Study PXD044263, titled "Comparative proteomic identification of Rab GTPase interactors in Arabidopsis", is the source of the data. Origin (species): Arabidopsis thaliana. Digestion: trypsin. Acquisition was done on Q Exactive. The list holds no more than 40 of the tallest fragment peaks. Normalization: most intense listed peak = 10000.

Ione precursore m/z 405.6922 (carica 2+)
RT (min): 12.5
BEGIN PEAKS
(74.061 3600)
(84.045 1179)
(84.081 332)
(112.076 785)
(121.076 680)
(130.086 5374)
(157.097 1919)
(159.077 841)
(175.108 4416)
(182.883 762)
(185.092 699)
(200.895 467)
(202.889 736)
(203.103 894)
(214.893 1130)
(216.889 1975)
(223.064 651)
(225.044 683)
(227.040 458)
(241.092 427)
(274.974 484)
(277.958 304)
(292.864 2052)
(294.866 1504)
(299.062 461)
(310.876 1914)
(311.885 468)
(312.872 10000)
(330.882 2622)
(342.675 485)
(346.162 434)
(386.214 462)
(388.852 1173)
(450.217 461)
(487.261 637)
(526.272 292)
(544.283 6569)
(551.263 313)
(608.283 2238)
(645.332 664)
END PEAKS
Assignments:
y3	450.22
y4	551.26
y5	608.28
b2	203.10
y3-CH4SO	386.21
y4-CH4SO	487.26
y5-CH4SO	544.28
y6-CH4SO	645.33
y6-H2O²⁺	346.16
b2-H2O	185.09
a1	74.06
a2	175.11
Imm-Q-NH3	84.05
Top hit: TTGTQM(ox)R
ID confidence: fairly high, 95%
Modifications: oxidation on M6
Theoretical neutral mass: 809.3702 Da
Precursor mass error: -0.4 ppm
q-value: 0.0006
Observed mass: 809.370 Da
Order not shown by the fragments: Q5-R7